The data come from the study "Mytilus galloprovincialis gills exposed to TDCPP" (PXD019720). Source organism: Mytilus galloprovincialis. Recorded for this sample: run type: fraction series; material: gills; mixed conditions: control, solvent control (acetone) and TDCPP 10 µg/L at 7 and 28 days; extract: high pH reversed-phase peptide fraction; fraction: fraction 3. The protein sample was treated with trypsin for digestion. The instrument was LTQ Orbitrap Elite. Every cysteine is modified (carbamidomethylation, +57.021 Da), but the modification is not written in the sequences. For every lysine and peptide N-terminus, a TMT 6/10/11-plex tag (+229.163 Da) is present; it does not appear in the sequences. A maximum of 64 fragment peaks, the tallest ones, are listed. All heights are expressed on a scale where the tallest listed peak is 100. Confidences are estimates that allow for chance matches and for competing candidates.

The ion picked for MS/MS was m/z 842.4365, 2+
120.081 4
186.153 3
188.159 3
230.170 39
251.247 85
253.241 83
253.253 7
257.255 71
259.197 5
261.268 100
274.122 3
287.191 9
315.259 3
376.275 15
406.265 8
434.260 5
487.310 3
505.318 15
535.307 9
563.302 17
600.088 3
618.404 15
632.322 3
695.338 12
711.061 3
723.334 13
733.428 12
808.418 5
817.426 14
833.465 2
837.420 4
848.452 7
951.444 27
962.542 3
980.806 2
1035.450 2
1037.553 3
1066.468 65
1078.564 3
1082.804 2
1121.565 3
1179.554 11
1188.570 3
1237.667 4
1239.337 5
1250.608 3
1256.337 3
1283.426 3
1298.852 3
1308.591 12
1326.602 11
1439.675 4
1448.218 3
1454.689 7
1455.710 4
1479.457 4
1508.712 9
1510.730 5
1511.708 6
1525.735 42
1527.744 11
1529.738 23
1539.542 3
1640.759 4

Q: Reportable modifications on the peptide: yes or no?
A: No reportable modification.

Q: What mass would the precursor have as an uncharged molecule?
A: With 1.00728 as the proton mass, (m/z − 1.00728) × 2 = 1682.858 Da.

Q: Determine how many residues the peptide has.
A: Residues: 10.

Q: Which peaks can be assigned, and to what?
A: 120.081 Imm-F, 230.170 tag ion, 259.197 a1, 287.191 b1, 376.275 y1, 406.265 a2, 434.260 b2, 487.310 y2-H2O, 505.318 y2, 535.307 a3, 563.302 b3, 618.404 y3, 695.338 a4, 723.334 b4, 733.428 y4, 848.452 y5, 951.444 b6, 1066.468 b7, 1121.565 y7, 1179.554 b8, 1250.608 y8, 1308.591 b9

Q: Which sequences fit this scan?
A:
1. GFECLDDIEK (confidence 0.99)

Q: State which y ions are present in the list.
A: y1, y2, y3, y4, y5, y7 and y8.

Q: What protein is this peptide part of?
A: Poly [ADP-ribose] polymerase (MGAL_10B072802, A0A8B6CNC1), residues 223 to 232.

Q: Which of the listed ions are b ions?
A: b1, b2, b3, b4, b6, b7, b8 and b9.

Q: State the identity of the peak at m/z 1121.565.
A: m/z 1121.565 represents y7, namely the last 7 residues (CLDDIEK), charge 1+.